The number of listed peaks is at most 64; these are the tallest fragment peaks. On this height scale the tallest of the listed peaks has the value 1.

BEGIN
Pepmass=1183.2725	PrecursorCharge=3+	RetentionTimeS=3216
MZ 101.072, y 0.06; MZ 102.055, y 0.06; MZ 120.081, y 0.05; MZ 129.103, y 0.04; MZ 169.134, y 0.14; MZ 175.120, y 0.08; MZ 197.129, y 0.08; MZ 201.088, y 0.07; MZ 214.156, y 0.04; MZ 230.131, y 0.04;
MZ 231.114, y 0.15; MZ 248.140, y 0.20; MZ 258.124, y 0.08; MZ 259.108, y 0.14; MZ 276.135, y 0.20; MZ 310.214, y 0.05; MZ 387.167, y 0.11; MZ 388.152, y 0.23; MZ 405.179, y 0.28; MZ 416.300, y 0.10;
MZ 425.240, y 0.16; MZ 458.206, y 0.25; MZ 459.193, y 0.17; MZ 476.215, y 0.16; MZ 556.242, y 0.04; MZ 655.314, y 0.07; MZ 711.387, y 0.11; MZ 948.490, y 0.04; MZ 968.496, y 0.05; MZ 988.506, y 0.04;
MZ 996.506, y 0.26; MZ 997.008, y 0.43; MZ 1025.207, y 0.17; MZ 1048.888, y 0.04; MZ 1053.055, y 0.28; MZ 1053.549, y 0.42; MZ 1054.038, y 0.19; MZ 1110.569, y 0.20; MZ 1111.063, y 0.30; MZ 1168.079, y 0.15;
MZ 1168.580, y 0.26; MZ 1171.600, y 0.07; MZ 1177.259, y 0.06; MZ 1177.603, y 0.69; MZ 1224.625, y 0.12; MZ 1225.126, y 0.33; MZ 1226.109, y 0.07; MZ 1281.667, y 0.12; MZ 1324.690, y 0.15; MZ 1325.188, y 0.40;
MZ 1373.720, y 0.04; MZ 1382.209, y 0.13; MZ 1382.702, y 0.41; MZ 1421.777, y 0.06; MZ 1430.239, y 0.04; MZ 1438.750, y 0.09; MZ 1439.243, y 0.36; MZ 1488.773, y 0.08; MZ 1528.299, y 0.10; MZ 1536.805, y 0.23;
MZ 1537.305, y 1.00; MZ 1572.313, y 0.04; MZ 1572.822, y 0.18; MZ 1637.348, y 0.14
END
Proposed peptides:
  QFEAPVLDSLLDDLPGAETDSFWNSLRDKIR [0.99]
Mods: none | Formula: C158H243N41O52 | Intensity explained: 74% | Bond coverage: 15 of 30 | Taxon: Nitratidesulfovibrio vulgaris | Precursor neutral mass: 3546.796 Da
Fragment assignments: y1 175.120 | y3 416.300 | y11 1421.777 | y11²⁺ 711.387 | y12 1536.805 | y17²⁺ 996.506 | y18²⁺ 1053.055 | y19²⁺ 1110.569 | y20²⁺ 1168.079 | y21²⁺ 1224.625 | y23²⁺ 1324.690 | y24²⁺ 1382.209 | y25²⁺ 1438.750 | y28²⁺ 1572.313 | b2 276.135 | b3 405.179 | b4 476.215 | y25-NH3²⁺ 1430.239 | y27-NH3²⁺ 1528.299 | b2-H2O 258.124 | b2-NH3 259.108 | b3-H2O 387.167 | b3-NH3 388.152 | b4-H2O 458.206 | b4-NH3 459.193 | b5-NH3 556.242 | b6-NH3 655.314 | a1 101.072 | a2 248.140 | precursor-H2O³⁺ 1177.259 | precursor-NH3³⁺ 1177.603 | internal-PV-CO 169.134 | internal-PV 197.129 | internal-EA 201.088 | internal-PVL 310.214 | internal-PVLD 425.240 | imm E 102.055 | imm F 120.081 | y17²⁺ 13C 997.008 | y18²⁺ 13C 1053.549 | y19²⁺ 13C 1111.063 | y20²⁺ 13C 1168.580 | y21²⁺ 13C 1225.126 | y23²⁺ 13C 1325.188 | y24²⁺ 13C 1382.702

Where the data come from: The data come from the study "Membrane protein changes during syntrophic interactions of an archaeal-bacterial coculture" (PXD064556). Species in the dataset: Nitratidesulfovibrio vulgaris str. Hildenborough and Methanococcus maripaludis S2. Sample details: material: whole cells; medium: CCMA medium, anaerobic, 37 °C; time: stationary phase. Proteins were digested with trypsin. Mass spectrometer Orbitrap Exploris 480, fragmentation HCD.